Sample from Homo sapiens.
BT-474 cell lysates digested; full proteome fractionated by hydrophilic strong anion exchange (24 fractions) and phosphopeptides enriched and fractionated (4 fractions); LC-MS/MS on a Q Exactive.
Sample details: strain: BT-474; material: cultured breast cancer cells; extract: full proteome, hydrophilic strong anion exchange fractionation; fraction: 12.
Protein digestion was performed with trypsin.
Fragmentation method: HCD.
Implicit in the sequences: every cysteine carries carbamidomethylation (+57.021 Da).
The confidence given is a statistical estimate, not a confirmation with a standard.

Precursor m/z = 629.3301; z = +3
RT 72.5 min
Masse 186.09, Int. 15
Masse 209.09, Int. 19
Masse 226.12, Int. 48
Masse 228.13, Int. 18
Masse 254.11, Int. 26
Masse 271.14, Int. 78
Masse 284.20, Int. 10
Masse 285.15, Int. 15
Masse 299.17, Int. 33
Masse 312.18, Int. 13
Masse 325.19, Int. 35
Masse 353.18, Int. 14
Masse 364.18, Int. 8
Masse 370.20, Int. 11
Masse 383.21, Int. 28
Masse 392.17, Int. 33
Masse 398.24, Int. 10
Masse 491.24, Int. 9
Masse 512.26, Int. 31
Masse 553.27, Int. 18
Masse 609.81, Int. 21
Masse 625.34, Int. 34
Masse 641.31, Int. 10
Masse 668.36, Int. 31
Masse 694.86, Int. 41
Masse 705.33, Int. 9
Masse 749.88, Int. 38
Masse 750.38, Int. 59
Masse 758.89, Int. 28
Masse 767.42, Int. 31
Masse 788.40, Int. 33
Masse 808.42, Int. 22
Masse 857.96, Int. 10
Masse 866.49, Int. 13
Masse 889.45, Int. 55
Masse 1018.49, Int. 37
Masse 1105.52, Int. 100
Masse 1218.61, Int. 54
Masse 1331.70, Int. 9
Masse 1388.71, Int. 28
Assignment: [+43.0058]-QVVQGLLSETYLEAHR [secure, 99%]
Molecular formula: C82H132N24O27 | Calculated monoisotopic mass: 1884.9694 Da | Matched intensity: 78% | Cleavages seen: 14 of 15 | Protein match: DNA replication licensing factor MCM7 (MCM7, P33993) | Protein's organism: Homo sapiens | Residues whose order the peaks leave open: H15-R16
Peak assignments: 186.09 [int(QG)], 228.13 [int(VQ)], 254.11 [b2-NH3+], 271.14 [b2+], 284.20 [int(GLL)], 285.15 [int(VQG)], 299.17 [int(QGL)], 312.18 [y2+], 353.18 [b3-NH3+], 370.20 [b3+], 383.21 [y3+], 398.24 [int(VQGL)], 512.26 [y4+], 553.27 [y9++], 609.81 [y10++], 625.34 [y5+], 694.86 [y12++], 749.88 [y13-H2O++], 750.38 [y13-NH3++], 758.89 [y13++], 788.40 [y6+], 808.42 [y14++], 857.96 [y15++], 889.45 [y7+], 1018.49 [y8+], 1105.52 [y9+], 1218.61 [y10+], 1331.70 [y11+], 1388.71 [y12+]